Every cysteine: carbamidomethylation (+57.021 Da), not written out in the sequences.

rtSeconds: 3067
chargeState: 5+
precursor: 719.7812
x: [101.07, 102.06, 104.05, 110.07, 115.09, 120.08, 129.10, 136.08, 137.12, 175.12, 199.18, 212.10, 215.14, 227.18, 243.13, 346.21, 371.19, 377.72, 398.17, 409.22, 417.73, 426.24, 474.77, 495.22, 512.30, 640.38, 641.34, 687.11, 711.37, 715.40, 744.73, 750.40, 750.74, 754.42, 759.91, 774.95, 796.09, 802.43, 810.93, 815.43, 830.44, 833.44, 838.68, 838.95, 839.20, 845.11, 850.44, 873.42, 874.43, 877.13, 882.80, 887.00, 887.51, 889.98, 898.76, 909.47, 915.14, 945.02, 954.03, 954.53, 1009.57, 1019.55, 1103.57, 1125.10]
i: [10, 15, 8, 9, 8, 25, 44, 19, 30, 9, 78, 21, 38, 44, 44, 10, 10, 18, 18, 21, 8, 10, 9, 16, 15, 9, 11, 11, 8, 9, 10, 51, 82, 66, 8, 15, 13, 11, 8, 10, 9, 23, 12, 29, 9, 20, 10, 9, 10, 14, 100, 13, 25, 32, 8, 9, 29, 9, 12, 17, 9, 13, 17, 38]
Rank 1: IELQRNPPPNADPNMKLFTIRGTPQQIDYAR with an M+1 precursor, probability 0.90
Molecular formula: C158H253N47O47S | Monoisotopic mass: 3592.8573 Da | Bonds covered: 14 of 30 | Protein: Far upstream element-binding protein 1 (FUBP1, Q96AE4) | Location: 410-440 | Observed mass: 3593.870 Da (M+1 peak)
Peak annotations: 101.07 = immonium Q | 102.06 = immonium E | 104.05 = immonium M | 120.08 = immonium F | 136.08 = immonium Y | 175.12 = y1 | 212.10 = int(NP) | 215.14 = a2 | 243.13 = b2 | 371.19 = int(ELQ) | 377.72 = b6++ | 398.17 = int(PNAD) | 409.22 = y3 | 417.73 = b7-NH3++ | 426.24 = b7++ | 474.77 = b8++ | 495.22 = int(PPNAD) | 640.38 = b5 | 750.40 = y19+++ | 750.74 = y19+++ isotope | 754.42 = b6 | 759.91 = y13++ | 833.44 = y14++ | 850.44 = y22+++ | 889.98 = y15++ | 915.14 = y24+++ | 945.02 = y16-H2O++ | 954.03 = y16++ | 954.53 = y16++ isotope | 1019.55 = y17++ | 1125.10 = y19++

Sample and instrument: In terms of species, the sample is from Homo sapiens. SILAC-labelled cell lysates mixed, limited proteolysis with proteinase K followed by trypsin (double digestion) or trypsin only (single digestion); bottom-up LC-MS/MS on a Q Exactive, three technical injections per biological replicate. Sample conditions: strain: MCF-7; material: cell lysate; method: SILAC, Q Exactive; silac pair: MCF-7 vs MCF-7 control. Protein digestion was performed with trypsin. Which fragmentation method? HCD.